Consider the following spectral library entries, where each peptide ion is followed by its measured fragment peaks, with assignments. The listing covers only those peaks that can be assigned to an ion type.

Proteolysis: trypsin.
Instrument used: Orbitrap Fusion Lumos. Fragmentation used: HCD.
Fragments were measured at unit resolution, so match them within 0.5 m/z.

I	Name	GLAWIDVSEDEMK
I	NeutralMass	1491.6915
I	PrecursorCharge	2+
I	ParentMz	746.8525
159.10[43.1] = W immonium, 171.10[22.6] = b2, 242.10[21.8] = b3, 278.18[9.9] = y2
389.26[7.5] = y3-18, 400.27[18.6] = a4, 407.22[7.5] = y3, 428.26[18.9] = b4
429.20[3.9] = b4 iso1, 513.34[5.9] = a5, 522.27[14.2] = y4, 541.41[3.6] = b5
651.28[10.5] = y5, 652.23[3.3] = y5 iso1, 738.34[44.5] = y6, 739.37[10.5] = y6 iso1
837.40[28.8] = y7, 838.38[9.7] = y7 iso1, 934.45[4.4] = y8-18, 952.44[100.0] = y8
953.41[41.4] = y8 iso1, 1047.56[3.5] = y9-18, 1065.52[89.7] = y9, 1066.50[43.2] = y9 iso1
1251.62[20.6] = y10, 1252.67[13.4] = y10 iso1, 1322.60[10.9] = y11, 1323.57[6.7] = y11 iso1
Conf.: 0.99